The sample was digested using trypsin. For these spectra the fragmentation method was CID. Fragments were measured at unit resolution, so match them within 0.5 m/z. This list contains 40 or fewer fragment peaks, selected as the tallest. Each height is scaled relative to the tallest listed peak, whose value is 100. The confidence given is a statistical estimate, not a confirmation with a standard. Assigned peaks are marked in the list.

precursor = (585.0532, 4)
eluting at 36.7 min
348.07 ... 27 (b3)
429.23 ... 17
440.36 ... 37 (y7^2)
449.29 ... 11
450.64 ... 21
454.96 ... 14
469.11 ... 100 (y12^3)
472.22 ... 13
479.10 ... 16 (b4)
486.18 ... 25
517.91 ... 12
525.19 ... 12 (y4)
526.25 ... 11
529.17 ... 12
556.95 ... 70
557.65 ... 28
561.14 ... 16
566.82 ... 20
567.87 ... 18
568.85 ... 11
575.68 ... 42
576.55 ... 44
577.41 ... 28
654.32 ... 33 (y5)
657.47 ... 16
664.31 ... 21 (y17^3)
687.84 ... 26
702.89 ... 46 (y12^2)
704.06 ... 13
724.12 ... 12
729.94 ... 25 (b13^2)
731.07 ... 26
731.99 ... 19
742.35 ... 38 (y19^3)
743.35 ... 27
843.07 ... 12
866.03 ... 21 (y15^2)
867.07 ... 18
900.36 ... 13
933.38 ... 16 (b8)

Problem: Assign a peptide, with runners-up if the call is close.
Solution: [Acetyl]-AYAMKPTKPGLEEPQEQIHK, 99%

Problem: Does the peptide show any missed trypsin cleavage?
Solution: No, none.